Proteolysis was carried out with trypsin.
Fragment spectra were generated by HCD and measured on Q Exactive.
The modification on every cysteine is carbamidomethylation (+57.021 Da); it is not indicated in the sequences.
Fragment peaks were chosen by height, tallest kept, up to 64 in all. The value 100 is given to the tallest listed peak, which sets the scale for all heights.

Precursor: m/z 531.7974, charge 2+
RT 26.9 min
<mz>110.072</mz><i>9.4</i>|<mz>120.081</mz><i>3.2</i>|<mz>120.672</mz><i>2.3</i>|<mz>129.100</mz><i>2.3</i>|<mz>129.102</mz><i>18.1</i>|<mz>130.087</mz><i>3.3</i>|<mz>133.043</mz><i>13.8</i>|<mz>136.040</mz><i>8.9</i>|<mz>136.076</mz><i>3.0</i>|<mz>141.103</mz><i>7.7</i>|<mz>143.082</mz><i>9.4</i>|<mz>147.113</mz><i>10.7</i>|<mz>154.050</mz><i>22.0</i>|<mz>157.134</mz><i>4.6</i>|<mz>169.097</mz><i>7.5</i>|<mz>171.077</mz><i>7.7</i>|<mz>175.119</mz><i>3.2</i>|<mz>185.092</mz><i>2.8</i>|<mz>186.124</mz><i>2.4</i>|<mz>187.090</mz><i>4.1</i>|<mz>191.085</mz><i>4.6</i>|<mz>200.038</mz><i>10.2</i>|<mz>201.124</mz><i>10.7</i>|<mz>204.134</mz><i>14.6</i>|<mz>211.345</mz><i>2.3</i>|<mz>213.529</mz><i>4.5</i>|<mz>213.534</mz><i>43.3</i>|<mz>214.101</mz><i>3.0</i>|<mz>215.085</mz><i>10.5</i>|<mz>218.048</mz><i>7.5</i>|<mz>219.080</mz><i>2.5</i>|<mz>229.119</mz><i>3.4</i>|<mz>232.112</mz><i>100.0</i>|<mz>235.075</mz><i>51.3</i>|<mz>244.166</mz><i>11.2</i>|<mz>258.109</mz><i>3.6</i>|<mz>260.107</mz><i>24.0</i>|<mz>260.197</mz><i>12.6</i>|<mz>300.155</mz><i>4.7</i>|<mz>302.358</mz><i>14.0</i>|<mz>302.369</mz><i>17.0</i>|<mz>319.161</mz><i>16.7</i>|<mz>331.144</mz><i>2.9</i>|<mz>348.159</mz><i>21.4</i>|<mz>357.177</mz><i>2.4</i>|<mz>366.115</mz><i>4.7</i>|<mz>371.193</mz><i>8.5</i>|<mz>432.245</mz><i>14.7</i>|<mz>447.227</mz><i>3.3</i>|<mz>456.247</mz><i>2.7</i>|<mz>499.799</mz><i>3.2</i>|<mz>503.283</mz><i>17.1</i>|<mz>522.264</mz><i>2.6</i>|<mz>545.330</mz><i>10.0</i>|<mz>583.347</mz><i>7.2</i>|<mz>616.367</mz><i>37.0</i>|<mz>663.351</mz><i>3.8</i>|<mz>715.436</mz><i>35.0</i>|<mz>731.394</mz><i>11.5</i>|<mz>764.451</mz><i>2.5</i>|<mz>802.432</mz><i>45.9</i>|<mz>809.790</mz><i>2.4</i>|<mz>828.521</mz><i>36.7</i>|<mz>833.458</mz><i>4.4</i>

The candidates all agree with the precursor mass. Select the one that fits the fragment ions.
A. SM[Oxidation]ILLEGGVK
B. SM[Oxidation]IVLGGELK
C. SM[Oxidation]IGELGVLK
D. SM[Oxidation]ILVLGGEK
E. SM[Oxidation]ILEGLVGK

The answer is B. Tally of matched b and y ions: 5 for A, 9 for B, 6 for C, 6 for D and 6 for E.

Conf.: 0.99
Peak annotations:
- 129.102: y1-H2O
- 130.087: y1-NH3
- 147.113: y1
- 171.077: b2-CH4SO
- 235.075: b2
- 260.197: y2
- 300.155: internal-GEL
- 348.159: b3
- 357.177: internal-LGGE
- 447.227: b4
- 499.799: precursor-CH4SO++
- 503.283: y5
- 616.367: y6
- 715.436: y7
- 828.521: y8